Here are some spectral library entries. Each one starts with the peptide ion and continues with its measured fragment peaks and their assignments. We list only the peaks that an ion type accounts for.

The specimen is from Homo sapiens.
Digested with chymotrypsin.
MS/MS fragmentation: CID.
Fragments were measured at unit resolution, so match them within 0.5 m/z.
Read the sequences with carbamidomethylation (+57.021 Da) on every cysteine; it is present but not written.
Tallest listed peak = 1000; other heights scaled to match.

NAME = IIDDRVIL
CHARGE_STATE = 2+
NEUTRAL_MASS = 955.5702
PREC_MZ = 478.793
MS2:
  [199.2, 228] a_2
  [227.2, 196] b_2
  [245.2, 66] y_2
  [342.4, 41] b_3
  [413.3, 380] b_7++ or y_7-H2O++
  [469.9, 92] parent-H2O++
  [613.4, 17] b_5
  [615.4, 47] y_5
  [616.3, 10] y_5 iso1
  [712.4, 347] b_6
  [730.4, 1000] y_6
  [731.4, 219] y_6 iso1
  [825.5, 425] b_7
  [843.5, 55] y_7
  [844.5, 14] y_7 iso1
Estimated confidence: 99%

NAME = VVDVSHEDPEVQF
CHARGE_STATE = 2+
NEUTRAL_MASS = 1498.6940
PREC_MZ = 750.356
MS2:
  [276.2, 146] y_2-H2O
  [294.2, 150] y_2
  [554.4, 158] b_10++
  [603.8, 304] b_11++
  [619.3, 261] y_5
  [637.5, 71] b_6
  [668.0, 1000] b_12++
  [741.2, 249] parent-H2O++
  [766.5, 73] b_7
  [845.5, 81] y_7-H2O
  [881.4, 401] b_8
  [882.4, 89] b_8 iso1
  [1107.5, 290] b_10
  [1108.5, 73] b_10 iso1
  [1206.6, 870] b_11
  [1207.5, 249] b_11 iso1
Estimated confidence: 99%

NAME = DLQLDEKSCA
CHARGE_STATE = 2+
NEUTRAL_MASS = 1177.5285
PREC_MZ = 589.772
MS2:
  [201.1, 143] a_2
  [229.2, 125] b_2
  [250.1, 93] y_2
  [337.1, 117] y_3
  [357.2, 454] b_3
  [358.2, 66] b_3 iso1
  [442.2, 129] a_4
  [465.1, 273] y_4
  [470.2, 417] b_4
  [475.9, 715] y_8++
  [545.3, 771] b_9++
  [567.3, 71] b_5-H2O
  [580.7, 624] parent-H2O++
  [709.3, 858] y_6
  [710.3, 224] y_6 iso1
  [714.3, 283] b_6
  [822.4, 1000] y_7
  [823.4, 195] y_7 iso1
  [842.4, 116] b_7
  [929.5, 271] b_8
  [950.4, 197] y_8
Estimated confidence: 99%

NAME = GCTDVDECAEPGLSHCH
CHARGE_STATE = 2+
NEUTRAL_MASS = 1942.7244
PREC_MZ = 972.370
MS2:
  [316.2, 14] y_2
  [453.3, 22] y_3
  [533.3, 28] b_5
  [540.3, 70] y_4
  [541.2, 16] y_4 iso1
  [630.3, 22] b_6-H2O
  [648.3, 37] b_6
  [653.4, 30] y_5
  [710.3, 32] y_6
  [711.3, 14] y_6 iso1
  [756.1, 68] y_13++
  [759.3, 25] b_7-H2O
  [777.4, 33] b_7
  [789.4, 27] y_7-H2O
  [790.4, 17] y_7-H2O iso1
  [807.4, 1000] y_7
  [808.4, 403] y_7 iso1
  [864.1, 81] y_15++
  [918.4, 105] y_8-H2O
  [936.5, 77] y_8
  [937.4, 60] b_8
  [963.6, 65] parent-H2O++
  [990.4, 18] b_9-H2O
  [1007.4, 75] y_9
  [1008.4, 66] b_9
  [1009.4, 23] b_9 iso1
  [1119.4, 82] b_10-H2O
  [1120.4, 43] b_10-H2O iso1
  [1137.4, 220] b_10
  [1138.4, 102] b_10 iso1
  [1167.5, 101] y_10
  [1168.5, 59] y_10 iso1
  [1278.5, 28] y_11-H2O
  [1279.5, 21] y_11-H2O iso1
  [1296.6, 102] y_11
  [1297.6, 73] y_11 iso1
  [1404.6, 45] b_13
  [1405.6, 32] b_13 iso1
  [1411.6, 107] y_12
  [1412.6, 81] y_12 iso1
Estimated confidence: 99%